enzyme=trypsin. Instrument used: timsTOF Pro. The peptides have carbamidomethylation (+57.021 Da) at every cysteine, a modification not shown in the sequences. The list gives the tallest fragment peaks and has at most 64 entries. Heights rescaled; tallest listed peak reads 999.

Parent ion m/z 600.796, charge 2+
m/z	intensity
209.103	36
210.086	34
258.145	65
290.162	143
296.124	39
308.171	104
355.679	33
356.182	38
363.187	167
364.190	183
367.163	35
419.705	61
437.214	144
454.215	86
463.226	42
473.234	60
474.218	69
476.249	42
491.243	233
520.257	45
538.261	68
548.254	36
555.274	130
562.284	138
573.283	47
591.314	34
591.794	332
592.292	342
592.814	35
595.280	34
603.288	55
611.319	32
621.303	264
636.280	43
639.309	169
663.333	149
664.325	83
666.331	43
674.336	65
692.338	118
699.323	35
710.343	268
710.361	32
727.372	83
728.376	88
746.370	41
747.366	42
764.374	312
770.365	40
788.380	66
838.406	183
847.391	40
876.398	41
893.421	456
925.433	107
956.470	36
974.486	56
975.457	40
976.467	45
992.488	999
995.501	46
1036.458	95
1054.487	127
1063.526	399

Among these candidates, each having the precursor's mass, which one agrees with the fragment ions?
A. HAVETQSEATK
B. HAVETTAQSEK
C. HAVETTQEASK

It's B: HAVETTAQSEK.

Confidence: confident, 99%
Labelled peaks: y3 (363.19); y4 (491.24); y5 (562.28); y6 (663.33); y7 (764.37); y8 (893.42); y9 (992.49); y10 (1063.53); b2 (209.10); b3 (308.17); b4 (437.21); b5 (538.26); b6 (639.31); b7 (710.34); b7²⁺ (355.68); b8 (838.41); b8²⁺ (419.71); b9 (925.43); b9²⁺ (463.23); b10 (1054.49); y2-H2O (258.15); y4-H2O (473.23); y4-NH3 (474.22); y7-H2O (746.37); y8-NH3 (876.40); y9-H2O (974.49); y9-NH3 (975.46); b3-H2O (290.16); b5-H2O (520.26); b6-H2O (621.30); b7-H2O (692.34); b9-H2O²⁺ (454.22); b10-H2O (1036.46); a6 (611.32); parent-H2O²⁺ (591.79); parent-NH3²⁺ (592.29); y9-NH3 isotope (976.47)